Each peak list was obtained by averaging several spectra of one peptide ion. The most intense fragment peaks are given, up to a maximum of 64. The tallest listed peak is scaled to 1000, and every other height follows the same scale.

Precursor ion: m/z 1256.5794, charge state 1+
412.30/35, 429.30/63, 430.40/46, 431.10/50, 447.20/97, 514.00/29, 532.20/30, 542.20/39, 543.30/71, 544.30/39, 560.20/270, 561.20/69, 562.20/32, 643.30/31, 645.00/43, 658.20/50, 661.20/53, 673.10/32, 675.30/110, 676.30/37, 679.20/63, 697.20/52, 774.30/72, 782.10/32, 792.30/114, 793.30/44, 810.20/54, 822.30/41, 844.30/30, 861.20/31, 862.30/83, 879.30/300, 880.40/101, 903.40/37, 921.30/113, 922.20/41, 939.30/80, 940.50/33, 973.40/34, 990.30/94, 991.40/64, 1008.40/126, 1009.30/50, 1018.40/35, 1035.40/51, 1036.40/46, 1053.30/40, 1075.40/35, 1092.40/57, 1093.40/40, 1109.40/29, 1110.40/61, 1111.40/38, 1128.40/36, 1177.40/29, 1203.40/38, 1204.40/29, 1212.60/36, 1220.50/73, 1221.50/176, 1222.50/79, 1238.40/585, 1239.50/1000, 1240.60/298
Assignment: FTEGFDIENGK, almost certain
Mods: none; Formula: C56H81N13O20; Theoretical neutral mass: 1255.5721 Da; Share of listed intensity explained: 60%; Cleavages seen: 6 of 10; Organism: Escherichia coli; Order taken from the database: F1-T2, G4-F5, N9-K11
Matched peaks:
412.30/35 "n/a", 429.30/63 "n/a", 430.40/46 "n/a", 431.10/50 "n/a", 447.20/97 "y4", 514.00/29 "n/a", 532.20/30 "n/a", 542.20/39 "n/a", 543.30/71 "n/a", 544.30/39 "n/a", 560.20/270 "y5", 561.20/69 "y5 iso1", 562.20/32 "n/a", 643.30/31 "n/a", 645.00/43 "n/a", 658.20/50 "n/a", 661.20/53 "n/a", 673.10/32 "n/a", 675.30/110 "y6", 676.30/37 "y6 iso1", 679.20/63 "n/a", 697.20/52 "n/a", 774.30/72 "n/a", 782.10/32 "n/a", 792.30/114 "b7-H2O", 793.30/44 "b7-H2O iso1", 810.20/54 "n/a", 822.30/41 "n/a", 844.30/30 "n/a", 861.20/31 "n/a", 862.30/83 "y8-NH3", 879.30/300 "y8", 880.40/101 "y8 iso1", 903.40/37 "n/a", 921.30/113 "b8-H2O", 922.20/41 "b8-H2O iso1", 939.30/80 "b8", 940.50/33 "n/a", 973.40/34 "n/a", 990.30/94 "y9-H2O", 991.40/64 "y9-H2O iso1", 1008.40/126 "y9", 1009.30/50 "y9 iso1", 1018.40/35 "n/a", 1035.40/51 "b9-H2O", 1036.40/46 "n/a", 1053.30/40 "n/a", 1075.40/35 "n/a", 1092.40/57 "n/a", 1093.40/40 "n/a", 1109.40/29 "n/a", 1110.40/61 "n/a", 1111.40/38 "n/a", 1128.40/36 "n/a", 1177.40/29 "n/a", 1203.40/38 "n/a", 1204.40/29 "n/a", 1212.60/36 "n/a", 1220.50/73 "n/a", 1221.50/176 "n/a", 1222.50/79 "n/a", 1238.40/585 "p-H2O", 1239.50/1000 "p-NH3", 1240.60/298 "n/a"

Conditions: Material from Escherichia coli was analysed. Fragmentation used: CID. The fragment scans are low resolution (about ±0.5 m/z).